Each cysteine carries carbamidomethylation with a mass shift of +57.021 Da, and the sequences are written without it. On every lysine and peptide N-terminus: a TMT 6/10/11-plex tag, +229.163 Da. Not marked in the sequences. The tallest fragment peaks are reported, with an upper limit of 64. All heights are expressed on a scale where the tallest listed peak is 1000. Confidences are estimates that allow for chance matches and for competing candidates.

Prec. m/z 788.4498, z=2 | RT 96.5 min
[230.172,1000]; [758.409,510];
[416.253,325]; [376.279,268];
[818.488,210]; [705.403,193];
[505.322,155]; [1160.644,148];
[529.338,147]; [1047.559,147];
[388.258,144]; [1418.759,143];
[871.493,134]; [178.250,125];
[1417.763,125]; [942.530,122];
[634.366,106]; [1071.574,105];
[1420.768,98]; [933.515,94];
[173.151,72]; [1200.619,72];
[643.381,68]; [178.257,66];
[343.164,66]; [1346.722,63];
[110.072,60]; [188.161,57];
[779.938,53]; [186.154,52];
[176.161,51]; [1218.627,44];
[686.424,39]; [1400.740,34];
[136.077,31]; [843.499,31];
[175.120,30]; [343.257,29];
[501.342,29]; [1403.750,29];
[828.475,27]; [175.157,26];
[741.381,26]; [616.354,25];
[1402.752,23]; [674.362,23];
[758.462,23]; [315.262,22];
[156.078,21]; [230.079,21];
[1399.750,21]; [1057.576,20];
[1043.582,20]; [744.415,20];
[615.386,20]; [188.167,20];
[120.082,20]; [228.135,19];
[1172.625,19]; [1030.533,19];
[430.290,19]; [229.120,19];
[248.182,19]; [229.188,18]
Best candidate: WLNDIAEEK, probability 99%
Modifications: only the fixed ones
Formula: C66[13C]8H116N14[15N]2O21
Calculated monoisotopic mass: 1574.8710 Da
Intensity explained: 75%
Bond coverage: 8 of 8
Species: Desulfitobacterium hafniense
Order not shown by the fragments: none
Marked peaks: 230.172: cleaved tag, 758.409: b_4, 416.253: b_1, 376.279: y_1, 818.488: y_5, 705.403: y_4, 505.322: y_2, 1160.644: y_8, 529.338: b_2, 1047.559: y_7, 388.258: a_1, 871.493: b_5, 942.530: b_6, 634.366: y_3, 1071.574: b_7, 933.515: y_6, 1200.619: b_8, 643.381: b_3, 343.164: int(LND), 779.938: p-NH3(2+), 843.499: a_5, 501.342: a_2, 741.381: b_4-NH3, 616.354: y_3-H2O, 230.079: int(ND), 1043.582: a_7, 615.386: a_3, 228.135: int(LN), 1172.625: a_8, 1030.533: y_7-NH3, 229.120: int(DI)

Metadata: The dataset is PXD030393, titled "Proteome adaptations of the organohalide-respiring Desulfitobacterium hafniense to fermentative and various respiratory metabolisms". This sample is of Desulfitobacterium hafniense DCB-2 origin. Sample conditions: strain: DCB-2; material: cells; extract: OFF-Gel peptide fraction; fraction: 01. Protein cleavage by trypsin. The spectra come from Orbitrap Fusion Lumos, and fragmentation was by HCD.